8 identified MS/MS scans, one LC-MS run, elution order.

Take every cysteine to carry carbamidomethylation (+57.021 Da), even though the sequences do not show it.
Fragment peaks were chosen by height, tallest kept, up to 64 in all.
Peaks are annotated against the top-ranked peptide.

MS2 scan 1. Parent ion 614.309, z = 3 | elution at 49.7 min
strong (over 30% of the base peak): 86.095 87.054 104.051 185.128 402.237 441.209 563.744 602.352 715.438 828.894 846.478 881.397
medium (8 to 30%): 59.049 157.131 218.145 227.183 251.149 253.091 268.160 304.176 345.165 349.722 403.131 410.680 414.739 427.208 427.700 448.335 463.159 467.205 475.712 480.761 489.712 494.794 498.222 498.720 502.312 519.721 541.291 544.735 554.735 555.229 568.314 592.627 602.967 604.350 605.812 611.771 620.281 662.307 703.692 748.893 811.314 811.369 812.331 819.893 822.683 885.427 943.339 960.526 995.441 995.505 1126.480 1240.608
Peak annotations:
mz,ion
402.237,y4
602.352,y6
715.438,y7
846.478,y8
960.526,y9
480.761,y9++
748.893,y14++
828.894,y15++
885.427,y16++
185.128,b2
345.165,b3
881.397,b8
441.209,b8++
995.441,b9
498.222,b9++
1126.480,b10
563.744,b10++
620.281,b11++
414.739,y8-H2O++
819.893,y15-H2O++
489.712,b9-NH3++
554.735,b10-H2O++
555.229,b10-NH3++
611.771,b11-NH3++
662.307,b12-NH3++
157.131,a2
86.095,immonium L/I
104.051,immonium M
Suggested sequence: ALCADHNVNMLTVPSAK (near certain, 99%)
Explained intensity: 63% | Bonds covered: 8 of 16 | Precursor neutral mass: 1839.905 Da

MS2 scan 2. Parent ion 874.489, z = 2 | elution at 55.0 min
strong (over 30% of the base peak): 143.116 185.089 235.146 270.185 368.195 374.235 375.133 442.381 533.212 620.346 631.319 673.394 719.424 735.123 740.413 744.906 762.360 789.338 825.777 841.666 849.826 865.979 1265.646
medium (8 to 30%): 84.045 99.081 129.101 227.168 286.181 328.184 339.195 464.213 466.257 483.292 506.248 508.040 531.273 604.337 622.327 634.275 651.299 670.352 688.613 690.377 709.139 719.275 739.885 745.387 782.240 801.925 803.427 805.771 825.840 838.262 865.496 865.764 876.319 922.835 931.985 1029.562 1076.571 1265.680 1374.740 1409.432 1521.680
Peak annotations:
mz,ion
374.235,y3
1029.562,y9
1265.680,y11
690.377,y12++
270.185,b3
483.292,b5
620.346,b6
719.424,b7
1076.571,b10
631.319,b12++
1374.740,b13
129.101,y1-H2O
466.257,b5-NH3
622.327,b12-H2O++
143.116,a2
865.496,precursor-H2O++
865.979,precursor-NH3++
328.184,int. VVE
84.045,immonium E-H2O
Suggested sequence: LGVVNHVVEEGQLLNK (near certain, 99%)
Explained intensity: 36% | Bonds covered: 8 of 15 | Precursor neutral mass: 1746.963 Da

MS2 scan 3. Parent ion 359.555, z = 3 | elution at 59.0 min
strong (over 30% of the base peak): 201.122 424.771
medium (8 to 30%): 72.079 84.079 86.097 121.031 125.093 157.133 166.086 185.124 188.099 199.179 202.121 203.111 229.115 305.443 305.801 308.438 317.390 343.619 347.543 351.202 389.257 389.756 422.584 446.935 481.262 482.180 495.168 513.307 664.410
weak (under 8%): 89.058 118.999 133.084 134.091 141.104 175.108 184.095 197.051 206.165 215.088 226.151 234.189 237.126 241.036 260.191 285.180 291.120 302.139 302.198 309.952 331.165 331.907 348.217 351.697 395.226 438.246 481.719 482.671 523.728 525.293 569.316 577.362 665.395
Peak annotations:
mz,ion
438.246,y4
664.410,y6
389.257,y7++
424.771,y8++
229.115,b2
395.226,b4-H2O
201.122,a2
84.079,immonium K-NH3
86.097,immonium L/I
Suggested sequence: DLALLIHGPK (very likely, 90%)
Explained intensity: 37% | Bonds covered: 4 of 9 | Precursor neutral mass: 1075.643 Da

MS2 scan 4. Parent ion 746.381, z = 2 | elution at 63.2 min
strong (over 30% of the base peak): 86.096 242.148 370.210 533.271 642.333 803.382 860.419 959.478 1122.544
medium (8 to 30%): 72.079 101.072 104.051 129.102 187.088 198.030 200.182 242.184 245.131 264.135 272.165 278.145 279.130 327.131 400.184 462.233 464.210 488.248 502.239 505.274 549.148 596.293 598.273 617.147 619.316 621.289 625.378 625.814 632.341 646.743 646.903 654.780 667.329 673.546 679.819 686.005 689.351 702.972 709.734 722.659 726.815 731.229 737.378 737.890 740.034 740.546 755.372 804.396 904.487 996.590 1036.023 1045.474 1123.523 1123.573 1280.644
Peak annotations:
mz,ion
464.210,y4
803.382,y7
860.419,y8
959.478,y9
1122.544,y10
625.814,y11++
242.148,b3
370.210,b4
533.271,b5
632.341,b6
689.351,b7
129.102,y1-H2O
101.072,a2
505.274,a5
737.378,precursor-H2O++
462.233,int. GLQY
72.079,immonium V
86.096,immonium L/I
104.051,immonium M
Suggested sequence: AGLQYVGPELDAMK (very likely, 90%)
Explained intensity: 49% | Bonds covered: 6 of 13 | Precursor neutral mass: 1490.747 Da

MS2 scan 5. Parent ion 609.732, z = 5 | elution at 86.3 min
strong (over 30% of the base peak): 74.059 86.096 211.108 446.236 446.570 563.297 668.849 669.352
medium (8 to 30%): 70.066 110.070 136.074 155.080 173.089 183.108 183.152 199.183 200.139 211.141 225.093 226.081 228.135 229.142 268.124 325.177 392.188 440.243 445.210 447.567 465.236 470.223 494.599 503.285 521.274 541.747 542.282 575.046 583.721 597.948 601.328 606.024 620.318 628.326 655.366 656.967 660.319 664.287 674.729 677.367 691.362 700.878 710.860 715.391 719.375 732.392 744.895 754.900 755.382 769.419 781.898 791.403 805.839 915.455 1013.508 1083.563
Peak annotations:
mz,ion
503.285,y4
1083.563,y10
542.282,y10++
620.318,y12++
668.849,y13++
446.236,y13+++
719.375,y14++
754.900,y15++
228.135,b2
710.860,y14-NH3++
781.898,y16-NH3++
211.108,b2-NH3
200.139,a2
70.066,immonium P
74.059,immonium T
86.096,immonium L/I
110.070,immonium H
136.074,immonium Y
446.570,y13+++ isotope
669.352,y13++ isotope
Suggested sequence: LNPLVSHLSLYDIAATPGVAADVSHINTR (very likely, 90%)
Explained intensity: 51% | Bonds covered: 7 of 28 | Precursor neutral mass: 3043.624 Da

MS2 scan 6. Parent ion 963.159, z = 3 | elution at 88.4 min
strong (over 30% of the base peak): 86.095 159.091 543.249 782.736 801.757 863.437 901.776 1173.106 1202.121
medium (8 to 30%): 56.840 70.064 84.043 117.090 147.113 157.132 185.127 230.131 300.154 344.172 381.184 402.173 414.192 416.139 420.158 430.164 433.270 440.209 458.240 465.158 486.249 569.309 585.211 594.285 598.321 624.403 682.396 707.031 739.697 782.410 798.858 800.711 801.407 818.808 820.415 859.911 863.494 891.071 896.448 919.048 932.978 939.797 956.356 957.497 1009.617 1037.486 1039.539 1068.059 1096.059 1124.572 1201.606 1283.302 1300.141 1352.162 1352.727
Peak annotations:
mz,ion
147.113,y1
569.309,y5
682.396,y6
1009.617,y9
1096.059,y22++
1124.572,y23++
1173.106,y24++
1201.606,y25++
863.437,y26+++
1352.162,y27++
901.776,y27+++
185.127,b2
300.154,b3
543.249,b5
157.132,a2
957.497,precursor-NH3+++
70.064,immonium P
84.043,immonium E-H2O
86.095,immonium L/I
159.091,immonium W
Suggested sequence: ALDWGPGGGPDLIVDDGGDATLLIHEGVK (very likely, 90%)
Explained intensity: 45% | Bonds covered: 10 of 28 | Precursor neutral mass: 2886.455 Da

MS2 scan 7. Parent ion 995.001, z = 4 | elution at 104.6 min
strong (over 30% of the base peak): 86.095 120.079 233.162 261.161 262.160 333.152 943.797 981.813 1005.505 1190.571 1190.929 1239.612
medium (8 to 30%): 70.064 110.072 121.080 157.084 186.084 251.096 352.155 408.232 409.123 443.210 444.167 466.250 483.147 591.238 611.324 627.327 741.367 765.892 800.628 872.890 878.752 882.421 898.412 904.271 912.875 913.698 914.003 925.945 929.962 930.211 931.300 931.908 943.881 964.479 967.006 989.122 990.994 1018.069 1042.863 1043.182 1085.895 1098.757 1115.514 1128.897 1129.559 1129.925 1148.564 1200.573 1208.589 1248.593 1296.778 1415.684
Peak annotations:
mz,ion
627.327,y5
741.367,y6
1248.593,y23++
943.797,y26+++
1042.863,y29+++
1085.895,y30+++
1128.897,y31+++
1190.571,y33+++
1239.612,y34+++
929.962,y34++++
261.161,b2
408.232,b3
964.479,b8
233.162,a2
70.064,immonium P
86.095,immonium L/I
110.072,immonium H
120.079,immonium F
930.211,y34++++ isotope
Suggested sequence: LFFGQEEIAIPVHSTIEAACAAHPTADVFINFASFR (very likely, 90%)
Explained intensity: 45% | Bonds covered: 10 of 35 | Precursor neutral mass: 3975.975 Da

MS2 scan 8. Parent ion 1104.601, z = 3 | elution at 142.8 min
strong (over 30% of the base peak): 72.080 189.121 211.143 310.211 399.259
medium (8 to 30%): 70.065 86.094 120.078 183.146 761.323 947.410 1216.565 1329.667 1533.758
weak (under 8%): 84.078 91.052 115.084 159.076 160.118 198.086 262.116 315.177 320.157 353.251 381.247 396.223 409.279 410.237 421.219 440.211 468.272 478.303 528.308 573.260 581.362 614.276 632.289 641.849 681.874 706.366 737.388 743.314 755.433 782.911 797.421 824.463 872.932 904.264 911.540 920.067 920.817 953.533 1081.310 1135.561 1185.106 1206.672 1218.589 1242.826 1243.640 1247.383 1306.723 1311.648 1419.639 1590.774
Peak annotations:
mz,ion
189.121,y2
399.259,y4
632.289,b7
761.323,b8
947.410,b9
1216.565,b12
1329.667,b13
1533.758,b15
1590.774,b16
381.247,y4-H2O
614.276,b7-H2O
743.314,b8-H2O
1311.648,b13-H2O
159.076,int. TG
211.143,int. PI
262.116,int. GFG
310.211,int. VPI
409.279,int. VPIV
70.065,immonium P
72.080,immonium V
86.094,immonium L/I
120.078,immonium F
Suggested sequence: STTGDGLEWGVLLGFGPGLTVETVVLQSVPIVA (very likely, 90%)
Explained intensity: 68% | Bonds covered: 9 of 32 | Precursor neutral mass: 3310.781 Da

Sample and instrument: Species sampled: Morus alba. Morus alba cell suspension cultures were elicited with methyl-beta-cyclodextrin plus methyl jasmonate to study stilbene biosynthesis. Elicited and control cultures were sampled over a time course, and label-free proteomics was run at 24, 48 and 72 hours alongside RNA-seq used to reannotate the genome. Sample conditions: material: suspension culture cells; extract: total protein, phenol extraction, tryptic digest; time: 72 h. Cleaved with trypsin. Note that the data were acquired on 6550 iFunnel Q-TOF LC/MS with CID fragmentation.